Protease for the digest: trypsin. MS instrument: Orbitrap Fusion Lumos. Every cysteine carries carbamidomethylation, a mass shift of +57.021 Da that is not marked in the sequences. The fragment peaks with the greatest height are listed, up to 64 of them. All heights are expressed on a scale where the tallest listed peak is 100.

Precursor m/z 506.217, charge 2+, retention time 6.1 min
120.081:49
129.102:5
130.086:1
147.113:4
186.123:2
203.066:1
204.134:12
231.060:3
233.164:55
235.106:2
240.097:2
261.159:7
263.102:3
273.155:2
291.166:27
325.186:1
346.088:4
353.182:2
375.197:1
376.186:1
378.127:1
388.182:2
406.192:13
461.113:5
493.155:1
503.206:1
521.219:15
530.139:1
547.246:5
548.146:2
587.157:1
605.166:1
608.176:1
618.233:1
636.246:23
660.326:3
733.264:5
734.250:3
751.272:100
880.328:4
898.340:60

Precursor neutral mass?
Evaluating 2 × (m/z − 1.00728) gives 1010.419 Da.

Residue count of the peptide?
Length: 9 residues.

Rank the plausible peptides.
LFDDDDSGK
Estimated probability: 0.99

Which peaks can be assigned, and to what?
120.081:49 imm(F)
129.102:5 y1-H2O
130.086:1 y1-NH3
147.113:4 y1
186.123:2 y2-H2O
203.066:1 int(DS)
204.134:12 y2
231.060:3 int(DD)
233.164:55 a2
235.106:2 int(FD-CO)
240.097:2 none
261.159:7 b2
263.102:3 int(FD)
273.155:2 y3-H2O
291.166:27 y3
325.186:1 none
346.088:4 int(DDD)
353.182:2 none
375.197:1 none
376.186:1 b3
378.127:1 int(FDD)
388.182:2 y4-H2O
406.192:13 y4
461.113:5 int(DDDD)
493.155:1 int(FDDD)
503.206:1 y5-H2O
521.219:15 y5
530.139:1 none
547.246:5 none
548.146:2 none
587.157:1 none
605.166:1 none
608.176:1 none
618.233:1 y6-H2O
636.246:23 y6
660.326:3 none
733.264:5 y7-H2O
734.250:3 y7-NH3
751.272:100 y7
880.328:4 y8-H2O
898.340:60 y8

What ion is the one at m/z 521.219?
The identity of the m/z 521.219 peak is y5: the last 5 residues (DDSGK), charge 1+.

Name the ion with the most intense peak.
m/z 751.272: y7, the last 7 residues (DDDDSGK), charge 1+.

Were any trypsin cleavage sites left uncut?
Missed cleavages: none.

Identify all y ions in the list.
y1, y2, y3, y4, y5, y6, y7 and y8.